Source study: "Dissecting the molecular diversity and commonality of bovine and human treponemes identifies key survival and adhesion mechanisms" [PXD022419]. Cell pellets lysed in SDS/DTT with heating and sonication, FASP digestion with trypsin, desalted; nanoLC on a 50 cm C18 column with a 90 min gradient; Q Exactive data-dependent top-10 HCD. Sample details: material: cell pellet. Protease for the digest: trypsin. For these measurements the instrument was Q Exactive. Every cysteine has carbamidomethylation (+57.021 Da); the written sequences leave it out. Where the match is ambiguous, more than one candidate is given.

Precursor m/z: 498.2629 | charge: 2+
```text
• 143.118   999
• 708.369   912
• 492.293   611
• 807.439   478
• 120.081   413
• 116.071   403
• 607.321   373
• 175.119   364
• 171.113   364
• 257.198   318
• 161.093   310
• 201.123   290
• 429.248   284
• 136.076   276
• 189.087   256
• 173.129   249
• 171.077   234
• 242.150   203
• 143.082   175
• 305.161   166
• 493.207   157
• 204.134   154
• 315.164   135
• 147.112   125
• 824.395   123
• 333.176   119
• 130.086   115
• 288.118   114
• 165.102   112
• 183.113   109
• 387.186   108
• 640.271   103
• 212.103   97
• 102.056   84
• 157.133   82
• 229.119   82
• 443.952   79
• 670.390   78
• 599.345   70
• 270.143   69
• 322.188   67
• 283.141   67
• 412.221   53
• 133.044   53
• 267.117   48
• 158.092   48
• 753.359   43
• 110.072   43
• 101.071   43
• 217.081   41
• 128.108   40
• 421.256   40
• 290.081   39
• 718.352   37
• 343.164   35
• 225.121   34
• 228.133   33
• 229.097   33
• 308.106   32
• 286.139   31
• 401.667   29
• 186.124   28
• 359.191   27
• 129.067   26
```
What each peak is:
mz,ion
175.119,y1 +R
322.188,y2 +F
421.256,y3 +V
492.293,y4 +A
607.321,y5 +D
708.369,y6 +T
807.439,y7 +V
189.087,b2 +ST
158.092,y1-NH3
305.161,y2-NH3
171.077,b2-H2O
270.143,b3-H2O
161.093,a2
143.118,internal-AV-CO
171.113,internal-AV
173.129,internal-TV-CO
183.113,internal-TV-H2O
201.123,internal-TV
217.081,internal-TD
286.139,internal-DAV
288.118,internal-TDA
387.186,internal-VTDA
120.081,immonium F
Possible identities:
1) STVTDAVFR (confidence 99%)
Chemical formula: C43H70N12O15
Calculated monoisotopic mass: 994.5084 Da
Precursor mass error: +2.9 ppm
Intensity explained: 62%
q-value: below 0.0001